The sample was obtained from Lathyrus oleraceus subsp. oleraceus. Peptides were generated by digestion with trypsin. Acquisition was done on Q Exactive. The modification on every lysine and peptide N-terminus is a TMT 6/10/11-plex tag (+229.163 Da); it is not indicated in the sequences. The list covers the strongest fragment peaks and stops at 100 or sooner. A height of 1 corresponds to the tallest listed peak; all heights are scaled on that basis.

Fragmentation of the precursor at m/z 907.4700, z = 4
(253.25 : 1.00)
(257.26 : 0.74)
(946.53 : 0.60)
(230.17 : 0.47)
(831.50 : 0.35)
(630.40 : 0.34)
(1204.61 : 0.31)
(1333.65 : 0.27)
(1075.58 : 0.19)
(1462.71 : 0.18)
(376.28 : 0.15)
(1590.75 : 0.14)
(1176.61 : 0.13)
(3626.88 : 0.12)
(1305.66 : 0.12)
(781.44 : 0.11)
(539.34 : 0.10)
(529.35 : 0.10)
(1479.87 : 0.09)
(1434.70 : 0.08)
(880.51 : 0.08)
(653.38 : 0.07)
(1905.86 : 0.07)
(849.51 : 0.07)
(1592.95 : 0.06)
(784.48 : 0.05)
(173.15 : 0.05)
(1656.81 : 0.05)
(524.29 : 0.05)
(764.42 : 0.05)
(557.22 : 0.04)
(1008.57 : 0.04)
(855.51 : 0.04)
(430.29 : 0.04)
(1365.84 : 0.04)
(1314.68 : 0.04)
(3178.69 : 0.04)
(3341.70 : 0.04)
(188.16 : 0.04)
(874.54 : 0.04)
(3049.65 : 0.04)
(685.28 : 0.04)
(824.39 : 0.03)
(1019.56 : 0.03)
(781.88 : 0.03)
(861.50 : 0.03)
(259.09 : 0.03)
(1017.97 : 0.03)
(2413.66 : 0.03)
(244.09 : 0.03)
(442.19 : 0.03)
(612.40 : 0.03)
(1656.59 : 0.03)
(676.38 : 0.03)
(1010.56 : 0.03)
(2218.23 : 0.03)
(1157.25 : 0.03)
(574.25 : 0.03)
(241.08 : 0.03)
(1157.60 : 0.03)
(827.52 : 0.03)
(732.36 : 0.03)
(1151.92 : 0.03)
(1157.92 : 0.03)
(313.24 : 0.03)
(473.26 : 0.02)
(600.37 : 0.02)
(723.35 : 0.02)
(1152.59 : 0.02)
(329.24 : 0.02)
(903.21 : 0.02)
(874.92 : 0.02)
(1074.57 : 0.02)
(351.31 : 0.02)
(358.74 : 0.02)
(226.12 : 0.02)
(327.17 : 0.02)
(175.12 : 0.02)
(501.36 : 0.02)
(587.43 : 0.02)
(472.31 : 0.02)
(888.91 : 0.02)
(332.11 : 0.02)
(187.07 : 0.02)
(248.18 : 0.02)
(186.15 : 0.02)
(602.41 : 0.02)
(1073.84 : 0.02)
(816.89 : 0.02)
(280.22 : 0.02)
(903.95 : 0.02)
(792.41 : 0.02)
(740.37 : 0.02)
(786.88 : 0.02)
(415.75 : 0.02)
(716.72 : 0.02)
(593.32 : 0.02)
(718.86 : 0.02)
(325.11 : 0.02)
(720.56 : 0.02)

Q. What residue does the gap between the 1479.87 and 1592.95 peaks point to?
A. Here the gap is 113.08, a match for leucine or isoleucine (L/I) with its residue mass of 113.08.

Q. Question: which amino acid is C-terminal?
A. K, that is, lysine.

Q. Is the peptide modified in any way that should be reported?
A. No.

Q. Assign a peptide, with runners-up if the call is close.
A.
#1 KEDDEEEEQGEEEINKQVQNYK | 99%

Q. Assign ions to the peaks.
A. whole tag 230.17 | b2 2+ 358.74 | y1 376.28 | y2 539.34 | b1 587.43 | int. NKQ 600.37 | y3 653.38 | y4-NH3 764.42 | y4 781.44 | b9-H2O 2+ 786.88 | b10 2+ 824.39 | b3 831.50 | y10 2+ 861.50 | y5 880.51 | b11 2+ 888.91 | parent-NH3 4+ 903.21 | b4 946.53 | y6 1008.57 | y14-NH3 2+ 1074.57 | a6 1176.61 | b6 1204.61 | a7 1305.66 | b7 1333.65 | y7 1365.84 | a8 1434.70 | b8 1462.71 | y8 1479.87 | b9 1590.75 | y9 1592.95 | b12 1905.86

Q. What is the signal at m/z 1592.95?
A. Peak at m/z 1592.95, assigned y9: the last 9 residues (INKQVQNYK), charge 1+.

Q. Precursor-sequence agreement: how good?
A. We calculate m/z 907.4674, so the error is +2.8 ppm.

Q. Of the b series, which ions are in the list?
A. b1, b2, b3, b4, b6, b7, b8, b9, b10, b11 and b12.